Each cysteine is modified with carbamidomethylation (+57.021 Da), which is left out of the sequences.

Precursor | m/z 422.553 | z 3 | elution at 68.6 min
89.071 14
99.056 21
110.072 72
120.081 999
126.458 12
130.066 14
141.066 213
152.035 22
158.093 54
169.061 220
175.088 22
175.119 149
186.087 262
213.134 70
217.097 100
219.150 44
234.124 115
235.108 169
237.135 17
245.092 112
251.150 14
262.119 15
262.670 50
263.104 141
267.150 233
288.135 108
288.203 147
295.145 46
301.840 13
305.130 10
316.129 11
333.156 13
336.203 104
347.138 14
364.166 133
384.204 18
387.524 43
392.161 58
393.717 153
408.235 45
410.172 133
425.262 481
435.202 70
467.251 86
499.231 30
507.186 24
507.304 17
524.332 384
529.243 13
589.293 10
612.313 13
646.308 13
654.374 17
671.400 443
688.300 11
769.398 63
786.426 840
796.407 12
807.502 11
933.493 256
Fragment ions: y1 = 175.119, y2 = 288.203, y3 = 425.262, y3++ = 213.134, y4 = 524.332, y4++ = 262.670, y5 = 671.400, y5++ = 336.203, y6 = 786.426, y6++ = 393.717, y7 = 933.493, y7++ = 467.251, b2 = 186.087, b3 = 333.156, y3-NH3 = 408.235, y4-NH3 = 507.304, y5-NH3 = 654.374, y6-NH3 = 769.398, y9-NH3++ = 589.293, b2-NH3 = 169.061, b3-NH3 = 316.129, a2 = 158.093, internal NF-CO = 234.124, internal FD-CO = 235.108, internal VH = 237.135, internal HI = 251.150, internal NF = 262.119, internal FD = 263.104, internal FF-CO = 267.150, internal FF = 295.145, internal FVH = 384.204, internal FFD = 410.172, internal DFVH = 499.231, immonium H = 110.072, immonium F = 120.081
Match: ANFFDFVHIR - very high, 99%
Calculated monoisotopic mass: 1264.6353 Da | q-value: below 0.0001 | Protein: S-adenosyl-L-methionine-dependent methyltransferase (SMACR_09555, A0A8S8ZR70) | Protein positions: 178-187 | Species: Sordaria macrospora

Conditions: Species of origin: Sordaria macrospora. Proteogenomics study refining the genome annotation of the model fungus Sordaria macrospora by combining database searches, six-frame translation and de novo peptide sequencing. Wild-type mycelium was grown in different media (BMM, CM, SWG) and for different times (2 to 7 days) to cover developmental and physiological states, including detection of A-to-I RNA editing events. Digestion of the proteins employed trypsin.